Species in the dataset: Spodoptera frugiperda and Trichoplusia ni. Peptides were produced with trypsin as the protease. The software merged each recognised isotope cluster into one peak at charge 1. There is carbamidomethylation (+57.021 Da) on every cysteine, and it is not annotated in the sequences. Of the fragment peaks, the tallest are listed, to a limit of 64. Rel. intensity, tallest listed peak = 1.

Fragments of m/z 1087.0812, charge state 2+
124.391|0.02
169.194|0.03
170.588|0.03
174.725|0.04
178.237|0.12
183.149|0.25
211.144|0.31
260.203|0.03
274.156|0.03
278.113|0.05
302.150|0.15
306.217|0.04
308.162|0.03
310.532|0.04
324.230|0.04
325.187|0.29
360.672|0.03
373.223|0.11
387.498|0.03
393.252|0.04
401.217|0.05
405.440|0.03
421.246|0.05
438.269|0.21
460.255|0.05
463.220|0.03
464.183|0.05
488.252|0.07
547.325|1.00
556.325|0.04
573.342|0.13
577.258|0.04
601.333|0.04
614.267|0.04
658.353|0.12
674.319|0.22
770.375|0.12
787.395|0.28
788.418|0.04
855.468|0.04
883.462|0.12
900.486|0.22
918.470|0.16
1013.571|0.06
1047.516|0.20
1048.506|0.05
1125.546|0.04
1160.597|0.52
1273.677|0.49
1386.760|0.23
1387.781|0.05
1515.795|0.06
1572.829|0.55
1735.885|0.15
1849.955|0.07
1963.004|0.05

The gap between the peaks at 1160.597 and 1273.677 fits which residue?
Peak-to-peak difference 113.080; matches leucine or isoleucine (L/I), residue mass 113.084.

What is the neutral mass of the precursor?
From (m/z − 1.00728) × 2 we get 2172.148 Da.

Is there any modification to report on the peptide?
None.

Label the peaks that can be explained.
{"183.149": "a2", "211.144": "b2", "278.113": "int(NY)", "302.150": "int(PGF)", "306.217": "b3-H2O", "324.230": "b3", "325.187": "int(PIN)", "393.252": "y3", "401.217": "int(PGFV)", "421.246": "b4-NH3", "438.269": "b4", "463.220": "int(YGEI)", "488.252": "int(PINY)", "547.325": "y5", "573.342": "a5", "601.333": "b5", "658.353": "b6", "674.319": "int(PINYGE)", "770.375": "b7-NH3", "787.395": "b7", "883.462": "b8-NH3", "900.486": "b8", "918.470": "y8", "1013.571": "b9", "1047.516": "y9", "1160.597": "y10", "1273.677": "y11", "1386.760": "y12", "1515.795": "y13", "1572.829": "y14", "1735.885": "y15", "1849.955": "y16", "1963.004": "y17"}

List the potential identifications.
LPINYGEIIIENEQPGFVK
Probability correct: 99%
Other candidates: nothing close

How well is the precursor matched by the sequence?
Calculated m/z 1087.0806 implies an error of +0.5 ppm.

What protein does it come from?
Uncharacterized protein LOC113495271 (LOC113495271, A0A7E5VN28, Trichoplusia ni), residues 85 to 103.

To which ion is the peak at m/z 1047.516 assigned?
The ion observed at m/z 1047.516 is y9. It represents the last 9 residues (ENEQPGFVK), charge 1+.